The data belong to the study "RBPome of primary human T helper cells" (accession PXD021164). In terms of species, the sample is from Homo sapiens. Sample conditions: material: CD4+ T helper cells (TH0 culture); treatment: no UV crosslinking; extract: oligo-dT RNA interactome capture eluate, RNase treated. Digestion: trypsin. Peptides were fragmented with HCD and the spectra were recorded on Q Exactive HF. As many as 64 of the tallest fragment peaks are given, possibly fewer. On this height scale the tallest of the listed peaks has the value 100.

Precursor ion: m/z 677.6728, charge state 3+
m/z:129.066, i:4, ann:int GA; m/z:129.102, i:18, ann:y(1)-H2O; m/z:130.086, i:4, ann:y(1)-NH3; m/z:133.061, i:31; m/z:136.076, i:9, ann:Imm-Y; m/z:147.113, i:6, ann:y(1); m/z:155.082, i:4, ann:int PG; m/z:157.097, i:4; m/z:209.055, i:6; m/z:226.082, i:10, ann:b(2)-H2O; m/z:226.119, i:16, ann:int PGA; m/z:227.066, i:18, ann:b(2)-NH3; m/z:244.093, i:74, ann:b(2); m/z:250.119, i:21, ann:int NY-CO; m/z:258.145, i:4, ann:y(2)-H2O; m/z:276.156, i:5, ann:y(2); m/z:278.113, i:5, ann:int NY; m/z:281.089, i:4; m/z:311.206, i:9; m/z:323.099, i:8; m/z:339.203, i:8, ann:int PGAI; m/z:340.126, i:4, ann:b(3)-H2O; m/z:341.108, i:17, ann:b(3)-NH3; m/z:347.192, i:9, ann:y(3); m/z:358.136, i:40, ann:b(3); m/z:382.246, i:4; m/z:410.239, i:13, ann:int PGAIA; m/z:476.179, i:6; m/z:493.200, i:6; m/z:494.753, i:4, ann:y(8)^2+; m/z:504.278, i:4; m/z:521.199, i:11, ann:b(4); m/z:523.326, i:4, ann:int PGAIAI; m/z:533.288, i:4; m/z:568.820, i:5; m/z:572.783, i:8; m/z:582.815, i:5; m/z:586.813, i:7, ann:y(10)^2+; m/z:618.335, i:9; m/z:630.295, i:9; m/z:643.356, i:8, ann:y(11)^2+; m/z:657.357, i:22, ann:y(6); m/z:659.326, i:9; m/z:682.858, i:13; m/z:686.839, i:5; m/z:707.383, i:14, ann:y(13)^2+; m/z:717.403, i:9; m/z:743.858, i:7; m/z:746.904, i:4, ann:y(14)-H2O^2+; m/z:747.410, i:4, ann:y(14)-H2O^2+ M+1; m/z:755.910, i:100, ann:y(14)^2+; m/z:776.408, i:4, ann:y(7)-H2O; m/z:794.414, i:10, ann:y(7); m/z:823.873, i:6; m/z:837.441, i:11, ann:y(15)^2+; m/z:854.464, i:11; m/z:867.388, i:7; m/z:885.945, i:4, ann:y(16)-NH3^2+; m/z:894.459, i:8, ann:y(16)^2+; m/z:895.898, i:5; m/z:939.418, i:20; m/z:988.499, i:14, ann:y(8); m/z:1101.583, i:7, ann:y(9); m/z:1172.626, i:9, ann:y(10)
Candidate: DQNYPGAIAIH[Carbamidomethyl]HPNVAEK
Estimated confidence: strong
Modified residues: carbamidomethylation on H11
Molecular formula: C89H135N27O28
Calculated monoisotopic mass: 2029.9970 Da
Error: -0.2 ppm
Protein's organism: Achromobacter lyticus